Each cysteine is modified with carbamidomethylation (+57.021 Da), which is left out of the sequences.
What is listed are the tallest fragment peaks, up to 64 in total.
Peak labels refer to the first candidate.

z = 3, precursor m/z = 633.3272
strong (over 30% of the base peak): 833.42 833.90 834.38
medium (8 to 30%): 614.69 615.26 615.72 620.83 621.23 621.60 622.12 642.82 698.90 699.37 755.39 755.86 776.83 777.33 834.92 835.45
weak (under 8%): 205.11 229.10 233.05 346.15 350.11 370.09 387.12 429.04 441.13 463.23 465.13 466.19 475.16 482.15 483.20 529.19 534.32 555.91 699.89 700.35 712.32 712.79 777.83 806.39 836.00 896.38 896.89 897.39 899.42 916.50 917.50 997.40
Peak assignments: y(12)++ 712.32, y(13)++ 776.83, y(14)++ 833.42, b(2) 233.05, b(3) 346.15, b(11)++ 615.72, a(2) 205.11
First choice: TMLENTIVVIDEVHER - good
PTMs: none; Calculated mass: 1896.9615 Da; Mass error: -0.9 ppm; Matched intensity: 27%; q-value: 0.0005; From protein: Putative ATP-dependent RNA helicase YLR419W (YLR419W, Q06698); Position in protein: 719-734; Neutral mass: 1896.960 Da; Stretches of unproven order: T1-M2, N5-D11, E12-R16

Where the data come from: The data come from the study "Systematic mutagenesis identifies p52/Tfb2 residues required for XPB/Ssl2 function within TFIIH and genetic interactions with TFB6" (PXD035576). The sample originates from Saccharomyces cerevisiae. The sample: material: Rad3-protein A immunoprecipitate (TFIIH) from whole-cell extract; medium: CSM minus leucine; extract: IgG pull-down, TEV elution, trypsin digest. For digestion, trypsin was used. Source instrument: Orbitrap Eclipse. Fragment tolerance: 0.5 m/z.